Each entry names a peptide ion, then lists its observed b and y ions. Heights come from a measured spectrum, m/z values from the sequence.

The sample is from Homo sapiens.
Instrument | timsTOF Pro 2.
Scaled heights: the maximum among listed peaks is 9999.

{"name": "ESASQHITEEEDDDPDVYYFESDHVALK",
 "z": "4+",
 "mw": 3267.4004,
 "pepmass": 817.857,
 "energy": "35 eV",
 "peaks": [[288.119,7060,"b3"],[331.234,1617,"y3"],[377.180,6030,"b7^2"],[430.302,9560,"y4"],[492.225,7353,"b9^2"],[503.210,1617,"b5"],[523.269,7060,"y9^2"],[556.746,7206,"b10^2"],[567.361,6616,"y5"],[604.801,7499,"y10^2"],[621.268,4118,"b11^2"],[640.269,4118,"b6"],[678.781,5737,"b12^2"],[682.388,1471,"y6"],[686.333,7060,"y11^2"],[735.867,7939,"y12^2"],[769.420,6030,"y7"],[793.380,3530,"y13^2"],[793.808,3530,"b14^2"],[841.907,6469,"y14^2"],[854.400,1765,"b8"],[898.463,6176,"y8"],[899.420,9706,"y15^2"],[899.848,5146,"b16^2"],[949.382,1617,"b17^2"],[956.934,3381,"y16^2"],[983.443,9999,"b9"],[1014.447,4558,"y17^2"],[1045.531,8822,"y9"],[1078.968,8822,"y18^2"],[1143.490,6762,"y19^2"],[1208.011,6616,"y20^2"],[1208.595,2942,"y10"],[1258.535,1617,"y21^2"]]}

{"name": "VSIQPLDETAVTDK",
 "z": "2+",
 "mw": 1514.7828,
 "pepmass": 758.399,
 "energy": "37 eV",
 "peaks": [[300.192,3852,"b3"],[363.187,5981,"y3"],[428.250,6391,"b4"],[462.256,9999,"y4"],[525.303,2376,"b5"],[533.293,3032,"y5"],[634.341,984,"y6"],[638.387,2049,"b6"],[753.414,901,"b7"],[763.383,1885,"y7"],[878.410,3115,"y8"],[991.494,2868,"y9"],[1088.547,4589,"y10"],[1216.606,820,"y11"]]}

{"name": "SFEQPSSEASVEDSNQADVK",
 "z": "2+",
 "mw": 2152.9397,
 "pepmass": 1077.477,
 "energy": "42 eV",
 "peaks": [[361.208,5473,"y3"],[492.209,6039,"b4"],[761.379,2075,"y7"],[892.368,3962,"b8"],[963.405,9999,"b9"],[1149.506,4150,"b11"]]}

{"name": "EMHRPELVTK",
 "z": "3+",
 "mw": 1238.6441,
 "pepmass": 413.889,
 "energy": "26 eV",
 "peaks": [[248.160,4597,"y2"],[347.229,3952,"y3"],[390.677,3466,"b6^2"],[398.149,2016,"b3"],[421.758,5888,"y7^2"],[447.219,7904,"b7^2"],[490.288,9999,"y8^2"],[496.753,4113,"b8^2"],[554.250,1693,"b4"],[555.808,3144,"y9^2"],[589.356,1854,"y5"],[651.303,5805,"b5"],[686.408,3064,"y6"],[780.346,2419,"b6"],[842.509,2016,"y7"],[893.430,2580,"b7"],[992.498,806,"b8"]]}

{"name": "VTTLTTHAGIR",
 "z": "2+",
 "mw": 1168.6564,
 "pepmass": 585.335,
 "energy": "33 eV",
 "peaks": [[302.171,2069,"b3"],[416.262,2241,"y4"],[553.320,6376,"y5"],[654.368,9999,"y6"],[755.416,8446,"y7"],[868.500,3794,"y8"],[969.548,7587,"y9"],[1070.595,3964,"y10"]]}

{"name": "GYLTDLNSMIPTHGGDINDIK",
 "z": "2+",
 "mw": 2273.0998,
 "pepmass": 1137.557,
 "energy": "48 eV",
 "peaks": [[260.197,9999,"y2"],[334.176,4074,"b3"],[375.224,4260,"y3"],[435.224,9813,"b4"],[489.267,4814,"y4"],[550.251,9071,"b5"],[602.351,4260,"y5"],[663.335,4260,"b6"],[717.378,6479,"y6"],[774.399,5185,"y7"],[777.378,7592,"b7"],[831.421,3889,"y8"],[864.410,7406,"b8"],[968.480,1852,"y9"],[995.450,4260,"b9"],[1069.527,4260,"y10"],[1108.534,8705,"b10"],[1166.580,2037,"y11"]]}